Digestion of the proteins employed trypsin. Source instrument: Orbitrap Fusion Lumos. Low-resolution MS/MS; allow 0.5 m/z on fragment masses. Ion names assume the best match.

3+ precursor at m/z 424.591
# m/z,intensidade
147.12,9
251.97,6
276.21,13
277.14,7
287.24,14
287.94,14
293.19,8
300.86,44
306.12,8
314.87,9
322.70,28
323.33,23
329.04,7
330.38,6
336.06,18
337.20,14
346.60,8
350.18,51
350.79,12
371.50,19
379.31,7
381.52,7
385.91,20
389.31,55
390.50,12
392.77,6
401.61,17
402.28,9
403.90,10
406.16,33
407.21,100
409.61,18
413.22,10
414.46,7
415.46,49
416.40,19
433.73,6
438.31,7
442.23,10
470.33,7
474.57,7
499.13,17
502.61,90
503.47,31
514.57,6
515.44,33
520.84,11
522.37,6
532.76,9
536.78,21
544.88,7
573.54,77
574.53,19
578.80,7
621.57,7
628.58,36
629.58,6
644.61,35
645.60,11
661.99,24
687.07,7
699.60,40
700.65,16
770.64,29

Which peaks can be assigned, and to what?
276.21 → y2
389.31 → y3
502.61 → y4
251.97 → y4²⁺
573.54 → y5
644.61 → y6
536.78 → y10²⁺
515.44 → b5
628.58 → b6
314.87 → b6²⁺
699.60 → b7
350.18 → b7²⁺
770.64 → b8
385.91 → b8²⁺
499.13 → b10²⁺
390.50 → y3+i
503.47 → y4+i
574.53 → y5+i
629.58 → b6+i
645.60 → y6+i
700.65 → b7+i

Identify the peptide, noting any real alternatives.
SLKGEIAALLEK - 0.99

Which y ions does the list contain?
y2, y3, y4, y5, y6 and y10.

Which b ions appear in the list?
b5, b6, b7, b8 and b10.

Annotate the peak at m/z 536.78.
The peak at m/z 536.78 is assigned to y10²⁺, which represents the last 10 residues (KGEIAALLEK), charge 2+.